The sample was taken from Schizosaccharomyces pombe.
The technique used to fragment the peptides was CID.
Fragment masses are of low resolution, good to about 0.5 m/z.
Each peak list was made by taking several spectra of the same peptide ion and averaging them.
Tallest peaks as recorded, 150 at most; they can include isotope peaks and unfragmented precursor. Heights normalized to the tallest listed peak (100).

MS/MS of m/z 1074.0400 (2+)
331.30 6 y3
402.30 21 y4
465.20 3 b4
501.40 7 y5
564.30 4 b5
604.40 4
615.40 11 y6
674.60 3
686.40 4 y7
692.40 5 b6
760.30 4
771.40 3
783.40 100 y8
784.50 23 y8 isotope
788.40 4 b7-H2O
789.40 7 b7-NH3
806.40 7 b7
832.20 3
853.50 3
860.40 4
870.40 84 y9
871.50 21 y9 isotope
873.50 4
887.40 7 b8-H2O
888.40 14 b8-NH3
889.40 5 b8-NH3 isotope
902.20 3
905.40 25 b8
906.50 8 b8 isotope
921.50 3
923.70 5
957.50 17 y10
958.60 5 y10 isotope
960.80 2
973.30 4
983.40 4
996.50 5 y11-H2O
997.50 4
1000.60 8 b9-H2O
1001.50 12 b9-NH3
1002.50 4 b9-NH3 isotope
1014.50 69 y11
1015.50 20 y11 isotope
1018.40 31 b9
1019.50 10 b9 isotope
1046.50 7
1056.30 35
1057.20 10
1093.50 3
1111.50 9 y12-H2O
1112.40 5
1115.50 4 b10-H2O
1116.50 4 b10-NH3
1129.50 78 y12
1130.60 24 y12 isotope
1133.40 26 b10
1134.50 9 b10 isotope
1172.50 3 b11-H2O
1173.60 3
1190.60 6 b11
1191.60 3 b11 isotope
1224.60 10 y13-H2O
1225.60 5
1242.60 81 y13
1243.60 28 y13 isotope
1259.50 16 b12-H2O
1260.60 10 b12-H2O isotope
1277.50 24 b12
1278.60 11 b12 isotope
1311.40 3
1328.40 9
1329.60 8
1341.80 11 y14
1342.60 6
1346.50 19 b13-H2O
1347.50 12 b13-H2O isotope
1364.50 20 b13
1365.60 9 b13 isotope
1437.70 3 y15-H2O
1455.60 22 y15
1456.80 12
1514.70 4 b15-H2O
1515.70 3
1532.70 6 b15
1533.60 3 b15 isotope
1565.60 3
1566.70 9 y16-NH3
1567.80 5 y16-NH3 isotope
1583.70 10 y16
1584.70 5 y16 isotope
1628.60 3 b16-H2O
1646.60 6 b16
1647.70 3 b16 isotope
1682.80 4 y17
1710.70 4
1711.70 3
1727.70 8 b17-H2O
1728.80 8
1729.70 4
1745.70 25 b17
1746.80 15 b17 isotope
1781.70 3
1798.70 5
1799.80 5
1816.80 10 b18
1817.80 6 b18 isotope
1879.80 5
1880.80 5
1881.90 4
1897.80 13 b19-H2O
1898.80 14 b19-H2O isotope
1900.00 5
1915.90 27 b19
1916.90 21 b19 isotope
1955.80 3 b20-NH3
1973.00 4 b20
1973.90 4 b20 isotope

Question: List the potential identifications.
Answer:
- VSDYVQNVIDGSSPANVAVGR (confident, 99%)